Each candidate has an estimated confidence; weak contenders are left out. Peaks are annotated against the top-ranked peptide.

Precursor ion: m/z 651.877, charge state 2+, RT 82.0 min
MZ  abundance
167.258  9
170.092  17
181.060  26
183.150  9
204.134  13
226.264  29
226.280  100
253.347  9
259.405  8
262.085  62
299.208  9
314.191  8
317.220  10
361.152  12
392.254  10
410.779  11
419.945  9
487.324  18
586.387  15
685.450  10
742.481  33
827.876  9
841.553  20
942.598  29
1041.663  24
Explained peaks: b2 at 262.09, y8 at 742.48, y10 at 942.60, y11 at 1041.66, y9 at 841.55, y5 at 487.32, y6 at 586.39, y2 at 204.13, b3 at 361.15, y7 at 685.45, y3 at 317.22, y3-H2O at 299.21
Rank 1: NM(+15.99)VTVGVVGLLGK [secure, 99%]
Mods: oxidation on M2
Formula: C57H103N15O17S
Matched intensity: 50%
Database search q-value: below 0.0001
Residues whose order the peaks leave open: N1-M2, G9-L10, G12-K13

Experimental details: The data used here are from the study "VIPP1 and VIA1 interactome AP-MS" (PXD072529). Organisms in this study: Synechocystis sp. PCC 6803 and Chlamydomonas reinhardtii. Sample conditions: extract: co-immunoprecipitation eluate, in-gel trypsin digest. Protease: trypsin. Fragmentation used: HCD.